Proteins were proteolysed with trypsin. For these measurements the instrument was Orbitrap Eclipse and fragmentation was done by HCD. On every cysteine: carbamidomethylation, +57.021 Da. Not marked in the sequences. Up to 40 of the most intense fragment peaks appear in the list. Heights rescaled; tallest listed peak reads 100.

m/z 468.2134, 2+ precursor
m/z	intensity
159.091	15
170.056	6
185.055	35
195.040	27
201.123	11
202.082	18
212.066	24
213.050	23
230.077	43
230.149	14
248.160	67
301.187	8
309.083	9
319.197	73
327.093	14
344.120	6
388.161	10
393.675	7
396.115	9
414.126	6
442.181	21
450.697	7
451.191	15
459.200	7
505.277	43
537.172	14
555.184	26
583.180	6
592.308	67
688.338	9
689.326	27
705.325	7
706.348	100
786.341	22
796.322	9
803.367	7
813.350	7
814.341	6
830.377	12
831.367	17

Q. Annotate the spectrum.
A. y2 = 248.16, y3 = 319.20, y4 = 505.28, y5 = 592.31, y6 = 706.35, b2 = 230.08, b3 = 344.12, y2-18 = 230.15, y3-18 = 301.19, y6-18 = 688.34, y6-17 = 689.33, y7-17 = 803.37, b2-18 = 212.07, b2-17 = 213.05, b3-17 = 327.09, b4-17 = 414.13, a2 = 202.08, int(NSW) = 388.16, int(NSWA) = 459.20, immonium W = 159.09

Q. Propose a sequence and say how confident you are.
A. DNNSWATK
Reliability: secure

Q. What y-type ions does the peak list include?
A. y2, y3, y4, y5 and y6.

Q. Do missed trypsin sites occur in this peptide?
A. No missed sites.

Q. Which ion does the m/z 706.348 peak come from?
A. The peak at m/z 706.348 belongs to y6, i.e. the last 6 residues (NSWATK), charge 1+.

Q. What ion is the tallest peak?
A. Peak m/z 706.348 -> y6: the last 6 residues (NSWATK), charge 1+.